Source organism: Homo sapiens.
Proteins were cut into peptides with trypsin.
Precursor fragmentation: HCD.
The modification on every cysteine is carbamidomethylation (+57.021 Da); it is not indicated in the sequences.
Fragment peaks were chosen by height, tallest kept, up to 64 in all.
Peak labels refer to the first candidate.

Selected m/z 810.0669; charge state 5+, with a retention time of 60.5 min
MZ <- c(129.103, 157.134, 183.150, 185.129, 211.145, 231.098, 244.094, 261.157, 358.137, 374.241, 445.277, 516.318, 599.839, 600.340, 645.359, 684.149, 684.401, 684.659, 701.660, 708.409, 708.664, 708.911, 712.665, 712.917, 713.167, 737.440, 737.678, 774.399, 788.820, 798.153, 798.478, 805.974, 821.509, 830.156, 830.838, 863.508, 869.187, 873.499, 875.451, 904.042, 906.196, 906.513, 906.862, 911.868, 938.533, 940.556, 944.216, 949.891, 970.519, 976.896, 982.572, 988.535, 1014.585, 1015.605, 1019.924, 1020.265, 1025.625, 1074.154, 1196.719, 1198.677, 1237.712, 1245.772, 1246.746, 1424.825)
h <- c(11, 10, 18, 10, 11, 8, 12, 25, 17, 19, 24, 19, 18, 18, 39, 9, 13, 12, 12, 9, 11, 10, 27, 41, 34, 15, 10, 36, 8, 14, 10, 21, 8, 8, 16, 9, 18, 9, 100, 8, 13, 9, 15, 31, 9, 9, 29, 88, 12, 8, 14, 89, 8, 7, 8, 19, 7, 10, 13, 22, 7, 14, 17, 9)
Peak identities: 261.16 [y2 +NK] | 374.24 [y3 +L] | 445.28 [y4 +A] | 516.32 [y5 +A] | 645.36 [y6 +E] | 774.40 [y7 +E] | 875.45 [y8 +T] | 988.54 [y9 +L] | 1198.68 [y11 +PL] | 599.84 [y11²⁺] | 185.13 [b2 +LA] | 1246.75 [b12] | 737.44 [b14²⁺ +NL] | 805.97 [b15²⁺ +H] | 904.04 [b17²⁺ +PV] | 1074.15 [b20²⁺ +KIV] | 1245.77 [b23²⁺ +MLV] | 830.84 [b23³⁺] | 911.87 [b25³⁺ +NE] | 949.89 [b26³⁺ +N] | 1019.92 [b28³⁺ +PL] | 129.10 [y1-H2O] | 970.52 [y9-H2O] | 1015.61 [b19-H2O²⁺] | 157.13 [a2] | 183.15 [int(PL-CO)] | 211.15 [int(PL)] | 231.10 [int(TE)] | 244.09 [int(NE)] | 358.14 [int(NEN)] | 600.34 [y11²⁺+i] | 1020.27 [b28³⁺+i]
Putative peptide: LAGPLHKIITTTNLHPVKIVMLVNENPLLTEEAALNK with an M+1 precursor, 85%
Formula: C183H310N48O52S
Theoretical neutral mass: 4044.2809 Da
Intensity explained: 65%
Cleavages seen: 17 of 36
Protein: Ankyrin repeat and MYND domain-containing protein 2 (ANKMY2, Q8IV38)
Position in protein: 160-196
Organism: Homo sapiens
Order not fixed by the main ion series: L1-A2, G3-T12, N13-L14, P16-V17, K18-V20, M21-V23, N24-E25, P27-L28, N36-K37